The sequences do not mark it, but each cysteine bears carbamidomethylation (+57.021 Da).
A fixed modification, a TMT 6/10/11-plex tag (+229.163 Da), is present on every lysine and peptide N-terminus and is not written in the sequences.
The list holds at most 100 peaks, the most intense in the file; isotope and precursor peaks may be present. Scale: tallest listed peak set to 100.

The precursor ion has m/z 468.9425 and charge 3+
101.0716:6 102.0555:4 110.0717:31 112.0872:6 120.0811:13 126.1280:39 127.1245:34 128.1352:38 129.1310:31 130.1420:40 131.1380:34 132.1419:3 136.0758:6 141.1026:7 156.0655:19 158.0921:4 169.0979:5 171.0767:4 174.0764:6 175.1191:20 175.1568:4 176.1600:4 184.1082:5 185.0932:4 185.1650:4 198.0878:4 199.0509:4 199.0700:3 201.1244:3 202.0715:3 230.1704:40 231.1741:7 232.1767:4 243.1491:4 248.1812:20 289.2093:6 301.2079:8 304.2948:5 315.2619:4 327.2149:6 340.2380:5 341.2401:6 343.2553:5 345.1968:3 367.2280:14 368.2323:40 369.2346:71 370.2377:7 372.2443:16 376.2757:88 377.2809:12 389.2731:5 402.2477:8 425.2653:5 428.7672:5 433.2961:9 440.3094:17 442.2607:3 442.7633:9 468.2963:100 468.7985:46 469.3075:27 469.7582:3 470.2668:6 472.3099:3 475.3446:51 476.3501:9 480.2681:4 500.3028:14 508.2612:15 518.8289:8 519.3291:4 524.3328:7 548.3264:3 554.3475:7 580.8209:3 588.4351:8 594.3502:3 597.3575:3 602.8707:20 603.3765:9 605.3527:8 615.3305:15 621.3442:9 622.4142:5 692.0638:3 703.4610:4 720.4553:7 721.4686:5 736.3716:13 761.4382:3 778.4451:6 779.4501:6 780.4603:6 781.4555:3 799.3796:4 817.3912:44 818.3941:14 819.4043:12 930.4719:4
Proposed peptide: AAQDSDLVK
ID confidence: 99%
Alternative assignments: n/a
Chemical formula: C55[13C]8H107N13[15N]2O20
Theoretical neutral mass: 1403.8026 Da
Precursor error: +2.2 ppm
Protein match: Torsin-1A-interacting protein 1 (Tor1aip1, Q5PQX1)
Measured neutral mass: 1403.806 Da
Order not fixed by the main ion series: none
Peak annotations: y1 (376.2757), y2 (475.3446), b6 (817.3912), cleaved tag (230.1704), tag reporter (130.1420), tag reporter (126.1280), tag reporter (128.1352), tag reporter (131.1380), tag reporter (127.1245), tag reporter (129.1310), b2 (372.2443), b4 (615.3305), b3 (500.3028), b6 13C (818.3941), y1 13C (377.2809), b6 13C2 (819.4043), y2 13C (476.3501), y3 (588.4351), b1 (301.2079), cleaved tag 13C (231.1741), imm. Q (101.0716), b6-H2O (799.3796), y4 (703.4610), b7 (930.4719), tag reporter 13C (132.1419), y7+++ (345.1968), a3 (472.3099)

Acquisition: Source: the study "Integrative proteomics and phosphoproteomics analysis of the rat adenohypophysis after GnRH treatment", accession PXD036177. Species of origin: Rattus norvegicus. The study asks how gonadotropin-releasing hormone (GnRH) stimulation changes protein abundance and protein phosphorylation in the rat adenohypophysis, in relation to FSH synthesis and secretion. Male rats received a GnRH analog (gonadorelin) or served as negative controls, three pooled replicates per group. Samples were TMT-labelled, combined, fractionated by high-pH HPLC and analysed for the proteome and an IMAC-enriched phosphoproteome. Recorded for this sample: material: adenohypophysis; multiplexed conditions: negative control and GnRH (gonadorelin) treated. Protease used: trypsin. Fragmentation was carried out by HCD, with Q Exactive HF as the instrument.